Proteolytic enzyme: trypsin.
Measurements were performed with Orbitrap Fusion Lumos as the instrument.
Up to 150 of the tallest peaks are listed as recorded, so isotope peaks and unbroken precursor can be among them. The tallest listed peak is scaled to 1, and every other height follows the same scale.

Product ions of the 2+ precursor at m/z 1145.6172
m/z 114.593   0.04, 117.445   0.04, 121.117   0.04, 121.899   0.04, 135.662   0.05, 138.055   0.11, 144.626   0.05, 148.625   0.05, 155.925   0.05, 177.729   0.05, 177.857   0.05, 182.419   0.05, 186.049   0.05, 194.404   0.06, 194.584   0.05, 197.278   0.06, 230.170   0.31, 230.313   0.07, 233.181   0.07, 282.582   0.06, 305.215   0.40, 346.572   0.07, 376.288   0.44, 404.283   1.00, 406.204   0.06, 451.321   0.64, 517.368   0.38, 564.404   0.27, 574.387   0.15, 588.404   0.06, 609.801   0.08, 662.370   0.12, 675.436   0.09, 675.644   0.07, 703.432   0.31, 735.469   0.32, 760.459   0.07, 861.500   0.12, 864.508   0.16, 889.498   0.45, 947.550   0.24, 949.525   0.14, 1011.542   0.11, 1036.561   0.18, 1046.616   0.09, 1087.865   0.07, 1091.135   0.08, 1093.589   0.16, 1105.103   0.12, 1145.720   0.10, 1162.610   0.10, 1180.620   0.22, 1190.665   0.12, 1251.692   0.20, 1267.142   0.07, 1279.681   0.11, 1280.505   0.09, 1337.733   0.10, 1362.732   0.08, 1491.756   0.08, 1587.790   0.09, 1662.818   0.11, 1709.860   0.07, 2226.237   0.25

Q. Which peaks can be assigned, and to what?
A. 451.321 [y1]; 564.404 [y2]; 735.469 [y4]; 864.508 [y5]; 1011.542 [y6]; 1587.790 [y12]; 404.283 [b1]; 517.368 [b2]; 574.387 [b3]; 703.432 [b4]; 760.459 [b5]; 889.498 [b6]; 1036.561 [b7]; 1093.589 [b8]; 1180.620 [b9]; 1279.681 [b10]; 947.550 [y6-CH4SO]; 1046.616 [y7-CH4SO]; 1190.665 [y9-CH4SO]; 1337.733 [y10-CH4SO]; 1709.860 [y14-CH4SO]; 1162.610 [b9-H2O]; 1362.732 [b11-CH4SO]; 376.288 [a1]; 675.436 [a4]; 861.500 [a6]; 1251.692 [a10]; 305.215 [intact tag]

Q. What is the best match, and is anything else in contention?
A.
1. [TMTpro]-VLGEGEFGSVM[Oxidation]EGNLK[TMTpro] (prob. 0.99)

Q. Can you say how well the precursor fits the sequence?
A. Theory gives m/z 1145.6159; the error is then +1.2 ppm.

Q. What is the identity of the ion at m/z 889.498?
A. m/z 889.498 represents b6, namely the first 6 residues (VLGEGE), charge 1+.